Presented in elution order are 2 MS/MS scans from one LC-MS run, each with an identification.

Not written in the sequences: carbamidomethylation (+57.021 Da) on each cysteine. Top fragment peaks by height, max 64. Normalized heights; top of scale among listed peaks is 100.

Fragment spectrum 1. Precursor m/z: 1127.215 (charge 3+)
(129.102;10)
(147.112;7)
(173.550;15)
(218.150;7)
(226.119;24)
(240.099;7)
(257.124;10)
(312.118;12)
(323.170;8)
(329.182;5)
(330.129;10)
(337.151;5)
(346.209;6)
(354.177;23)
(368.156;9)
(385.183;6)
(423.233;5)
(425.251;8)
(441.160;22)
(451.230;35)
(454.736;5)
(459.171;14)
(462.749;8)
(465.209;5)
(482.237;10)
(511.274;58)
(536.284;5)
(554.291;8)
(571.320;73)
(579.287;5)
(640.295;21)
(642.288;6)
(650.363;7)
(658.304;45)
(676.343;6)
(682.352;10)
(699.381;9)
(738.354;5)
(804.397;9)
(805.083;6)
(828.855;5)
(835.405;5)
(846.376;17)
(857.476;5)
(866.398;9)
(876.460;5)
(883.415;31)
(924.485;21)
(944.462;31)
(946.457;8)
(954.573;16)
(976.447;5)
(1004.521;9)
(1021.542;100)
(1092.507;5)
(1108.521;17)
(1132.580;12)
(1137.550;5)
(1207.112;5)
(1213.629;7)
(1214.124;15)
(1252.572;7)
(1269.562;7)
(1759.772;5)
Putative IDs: {"(ac)-ADTEKAPQPQPQQQQQQEQQPPQQPQQAK": "90%"}
Peaks accounted for: 129.102: y1-18, 147.112: y1, 218.150: y2, 226.119: int. PQ, 257.124: int. QQ, 312.118: b3-18, 323.170: int. PQP, 329.182: y3-17, 330.129: b3, 346.209: y3, 354.177: int. QPQ, 385.183: int. QQQ, 425.251: int. KAPQ, 441.160: b4-18, 451.230: int. PQPQ, 459.171: b4, 462.749: y8^2, 482.237: int. QPQQ, 511.274: y9^2, 554.291: y5-17, 571.320: y5, 579.287: int. PQPQQ, 640.295: b6-18, 658.304: b6, 676.343: int. PQPQPQ, 682.352: y6-17, 699.381: y6, 738.354: int. PQQQQQ, 883.415: b8, 924.485: y8, 1004.521: y9-17, 1021.542: y9, 1108.521: b10, 1132.580: y10-17

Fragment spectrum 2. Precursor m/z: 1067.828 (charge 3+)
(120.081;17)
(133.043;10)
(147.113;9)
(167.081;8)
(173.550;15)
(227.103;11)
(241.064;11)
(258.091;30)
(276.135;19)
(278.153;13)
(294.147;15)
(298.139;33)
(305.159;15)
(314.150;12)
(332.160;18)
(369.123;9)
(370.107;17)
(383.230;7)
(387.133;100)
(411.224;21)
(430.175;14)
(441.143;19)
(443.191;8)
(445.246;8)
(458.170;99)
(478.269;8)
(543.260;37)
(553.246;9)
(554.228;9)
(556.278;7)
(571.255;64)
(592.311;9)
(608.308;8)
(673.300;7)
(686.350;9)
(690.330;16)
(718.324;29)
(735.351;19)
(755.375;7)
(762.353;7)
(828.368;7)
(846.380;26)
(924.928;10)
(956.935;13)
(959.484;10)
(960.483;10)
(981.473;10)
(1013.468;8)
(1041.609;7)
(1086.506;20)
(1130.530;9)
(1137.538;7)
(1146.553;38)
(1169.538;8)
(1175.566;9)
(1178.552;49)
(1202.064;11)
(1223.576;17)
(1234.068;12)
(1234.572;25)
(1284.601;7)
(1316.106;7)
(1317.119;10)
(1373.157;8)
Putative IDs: {"CPEALFQPSFLGM(ox)EANGIHETTYNSIMK": "90%"}
Peaks accounted for: 120.081: F immonium, 133.043: a1, 147.113: y1, 227.103: int. PE, 258.091: b2, 276.135: int. FQ, 278.153: y2, 298.139: int. PEA, 314.150: int. PSF-18, 332.160: int. PSF, 369.123: b3-18, 387.133: b3, 411.224: int. PEAL, 430.175: a4, 445.246: int. PSFL, 458.170: b4, 478.269: y4, 543.260: a5, 553.246: b5-18, 571.255: b5, 592.311: y5, 686.350: int. PEALFQ, 690.330: a6, 718.324: b6, 755.375: y6, 828.368: b7-18, 846.380: b7, 1086.506: y9, 1146.553: y21-64^2, 1169.538: y21-18^2, 1178.552: y21^2, 1223.576: y10, 1234.068: y22-17^2, 1234.572: y22-17^2 isotope, 1316.106: y23^2

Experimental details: Digestion: trypsin. Recorded on Orbitrap Fusion.